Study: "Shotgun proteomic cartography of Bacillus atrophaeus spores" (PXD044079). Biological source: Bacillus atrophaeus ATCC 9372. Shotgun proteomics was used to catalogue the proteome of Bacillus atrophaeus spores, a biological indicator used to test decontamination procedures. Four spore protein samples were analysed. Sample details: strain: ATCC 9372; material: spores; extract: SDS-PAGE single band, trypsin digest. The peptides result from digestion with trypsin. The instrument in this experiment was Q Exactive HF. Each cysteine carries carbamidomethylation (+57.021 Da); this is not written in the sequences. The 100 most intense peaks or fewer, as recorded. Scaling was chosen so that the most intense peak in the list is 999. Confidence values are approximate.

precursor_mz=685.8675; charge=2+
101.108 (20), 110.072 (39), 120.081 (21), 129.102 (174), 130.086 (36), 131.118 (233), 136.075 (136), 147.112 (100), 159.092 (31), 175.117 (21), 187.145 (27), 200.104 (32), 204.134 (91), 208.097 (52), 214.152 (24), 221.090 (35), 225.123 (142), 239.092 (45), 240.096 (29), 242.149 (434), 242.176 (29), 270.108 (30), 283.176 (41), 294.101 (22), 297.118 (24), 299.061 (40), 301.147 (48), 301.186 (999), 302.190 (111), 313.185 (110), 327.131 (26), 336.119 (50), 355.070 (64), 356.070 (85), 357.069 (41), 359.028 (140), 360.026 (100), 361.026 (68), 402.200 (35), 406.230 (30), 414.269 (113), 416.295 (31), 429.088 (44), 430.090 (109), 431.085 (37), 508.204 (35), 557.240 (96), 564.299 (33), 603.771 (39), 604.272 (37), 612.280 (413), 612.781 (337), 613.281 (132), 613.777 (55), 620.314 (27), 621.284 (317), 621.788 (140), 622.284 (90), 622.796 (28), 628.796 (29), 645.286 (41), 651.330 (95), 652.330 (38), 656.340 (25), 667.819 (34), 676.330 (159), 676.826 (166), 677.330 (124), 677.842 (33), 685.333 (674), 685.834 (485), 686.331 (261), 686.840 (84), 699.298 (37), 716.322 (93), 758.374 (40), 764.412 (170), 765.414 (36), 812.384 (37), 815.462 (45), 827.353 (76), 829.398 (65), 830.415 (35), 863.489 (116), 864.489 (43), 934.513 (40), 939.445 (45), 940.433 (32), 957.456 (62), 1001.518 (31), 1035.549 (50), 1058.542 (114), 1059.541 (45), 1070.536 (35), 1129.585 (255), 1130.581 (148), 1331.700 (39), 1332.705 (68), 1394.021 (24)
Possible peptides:
1. LQAGGESSNIIPGK | 0.99
Mass error: +0.2 ppm | Share of listed intensity explained: 33% | Source protein: Amidohydrolase amhX (BATR1942_20150, A0ABM5M4H0) | Location: 222-235 | Protein's organism: Bacillus atrophaeus | Order not shown by the fragments: L1-Q2, G5-E6, S7-I10
Peak labels: 101.11 = imm(K) | 129.10 = y1-H2O | 130.09 = y1-NH3 | 147.11 = y1 | 204.13 = y2 | 214.15 = a2 | 225.12 = b2-NH3 | 242.15 = b2 | 283.18 = y3-H2O | 301.19 = y3 | 302.19 = y3 isotope | 313.19 = b3 | 414.27 = y4 | 620.31 = y13-H2O 2+ | 815.46 = y8 | 827.35 = b9-NH3 | 939.45 = b10-H2O | 940.43 = b10-NH3 | 957.46 = b10 | 1001.52 = y10 | 1058.54 = y11 | 1059.54 = y11 isotope | 1070.54 = b11 | 1129.59 = y12 | 1130.58 = y12 isotope
Probable co-eluting peptide: YGDTAVLSSATASK, charge 2, m/z 685.84; its peaks: 221.09 = b2 | 336.12 = b3 | 406.23 = y4 | 508.20 = b5 | 564.30 = y6 | 651.33 = y7 | 764.41 = y8 | 934.51 = y10